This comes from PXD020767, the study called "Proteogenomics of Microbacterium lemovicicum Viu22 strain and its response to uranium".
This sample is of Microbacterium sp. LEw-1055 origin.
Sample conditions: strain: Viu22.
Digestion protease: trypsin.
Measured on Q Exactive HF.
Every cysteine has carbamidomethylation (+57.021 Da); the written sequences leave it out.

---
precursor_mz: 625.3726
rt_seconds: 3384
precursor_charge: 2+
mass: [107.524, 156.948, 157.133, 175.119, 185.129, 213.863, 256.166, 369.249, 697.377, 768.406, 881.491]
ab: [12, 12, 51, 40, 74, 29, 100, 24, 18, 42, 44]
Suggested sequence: ALALIAATVGGHR
Confidence in the match: 45%
Not ruled out: ALALIAASVAGHR, 45%
Observed mass: 1248.731 Da
Fragment annotation (best match):
175.119: y1
697.377: y7
768.406: y8
881.491: y9
185.129: b2
256.166: b3
369.249: b4
157.133: a2